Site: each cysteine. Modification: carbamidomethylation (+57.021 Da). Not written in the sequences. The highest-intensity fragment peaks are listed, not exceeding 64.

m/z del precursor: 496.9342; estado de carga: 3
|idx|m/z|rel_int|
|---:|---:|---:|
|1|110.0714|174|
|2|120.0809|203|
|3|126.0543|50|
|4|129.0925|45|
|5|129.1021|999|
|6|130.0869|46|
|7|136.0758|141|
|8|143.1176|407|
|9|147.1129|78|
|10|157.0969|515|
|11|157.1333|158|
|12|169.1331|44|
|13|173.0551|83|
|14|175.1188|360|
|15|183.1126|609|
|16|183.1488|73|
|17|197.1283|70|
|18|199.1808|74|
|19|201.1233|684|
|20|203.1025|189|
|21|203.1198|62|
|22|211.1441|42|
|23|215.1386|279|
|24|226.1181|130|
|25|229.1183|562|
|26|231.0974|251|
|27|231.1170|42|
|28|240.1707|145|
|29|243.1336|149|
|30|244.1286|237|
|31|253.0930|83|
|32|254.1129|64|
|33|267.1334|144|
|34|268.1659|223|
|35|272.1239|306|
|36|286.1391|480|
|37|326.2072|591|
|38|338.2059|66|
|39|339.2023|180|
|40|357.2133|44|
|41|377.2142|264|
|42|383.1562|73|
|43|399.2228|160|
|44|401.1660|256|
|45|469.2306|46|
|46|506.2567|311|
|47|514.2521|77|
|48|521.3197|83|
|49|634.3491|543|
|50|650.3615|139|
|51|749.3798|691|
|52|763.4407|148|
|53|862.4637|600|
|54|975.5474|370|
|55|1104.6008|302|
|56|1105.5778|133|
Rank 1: LN[Deamidated]GVELLDKETTR (fairly confident)
Calculated monoisotopic mass: 1487.7831 Da
Precursor mass error: -1.6 ppm
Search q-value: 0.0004
Protein: LPS-assembly lipoprotein LptE (lptE, Q8XBN9)
Protein's organism: Escherichia coli
Precursor neutral mass: 1487.781 Da
Residues whose order the peaks leave open: L1-N2, V4-E5
Annotation: y6 (749.38), a2 (201.12), y7 (862.46), b2 (229.12), y5 (634.35), b3 (286.14), y8 (975.55), y1 (175.12), y4 (506.26), internal N[Deamidated]GV (272.12), y3 (377.21), internal N[Deamidated]GVE (401.17), internal GVEL (399.22), b5 (514.25), internal LDK (357.21)

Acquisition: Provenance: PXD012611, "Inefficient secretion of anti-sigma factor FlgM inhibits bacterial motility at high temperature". The sample was obtained from Escherichia coli. Recorded for this sample: run type: fraction series; material: cells; pool: peptides of all growth temperatures (37°C and 42°C); extract: high pH reversed-phase peptide fraction. The digesting enzyme was trypsin. Measured on Q Exactive.